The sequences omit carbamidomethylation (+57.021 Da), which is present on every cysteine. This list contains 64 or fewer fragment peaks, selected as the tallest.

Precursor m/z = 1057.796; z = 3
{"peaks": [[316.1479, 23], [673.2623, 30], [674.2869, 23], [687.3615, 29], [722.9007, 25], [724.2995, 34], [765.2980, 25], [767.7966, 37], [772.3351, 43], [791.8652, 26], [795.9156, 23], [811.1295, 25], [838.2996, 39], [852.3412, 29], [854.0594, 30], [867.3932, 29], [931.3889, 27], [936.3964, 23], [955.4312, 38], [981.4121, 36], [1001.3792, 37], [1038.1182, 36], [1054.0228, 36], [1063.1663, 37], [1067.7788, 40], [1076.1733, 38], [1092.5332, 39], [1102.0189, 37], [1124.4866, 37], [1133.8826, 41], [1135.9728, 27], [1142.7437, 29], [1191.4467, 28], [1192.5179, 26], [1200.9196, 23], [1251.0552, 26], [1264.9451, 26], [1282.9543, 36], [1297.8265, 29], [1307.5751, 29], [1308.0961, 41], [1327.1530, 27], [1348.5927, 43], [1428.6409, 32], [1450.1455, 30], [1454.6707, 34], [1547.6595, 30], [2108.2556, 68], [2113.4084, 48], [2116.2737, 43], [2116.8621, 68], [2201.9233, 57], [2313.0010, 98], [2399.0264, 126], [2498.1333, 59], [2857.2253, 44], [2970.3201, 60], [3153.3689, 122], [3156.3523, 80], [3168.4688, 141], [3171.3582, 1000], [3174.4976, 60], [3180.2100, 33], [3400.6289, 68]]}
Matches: {"SDLNQDVSIYSSEHSQSSNLQECSATER": "fairly high"}
Mods: only the fixed ones
Calculated mass: 3170.3694 Da
Matched intensity: 10%
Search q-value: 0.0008
Taxon: Mus musculus
Precursor neutral mass: 3170.366 Da
Annotation: b3 316.1479; b7 772.3351; y7 852.3412; y15 2+ 867.3932; b9-NH3 955.4312; y23 2+ 1307.5751; b24 2+ 1348.5927; y25 2+ 1428.6409; y20 2313.0010

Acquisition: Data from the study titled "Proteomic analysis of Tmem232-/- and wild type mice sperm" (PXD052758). organism=Mus musculus. Sample conditions: material: sperm from caudal epididymis; time: 8 weeks old; multiplexed genotypes: Tmem232 knockout and wild type. The peptides result from digestion with trypsin. Measurements were performed with timsTOF Pro as the instrument. Fragment peaks have been charge-reduced to 1+ wherever their charge could be determined.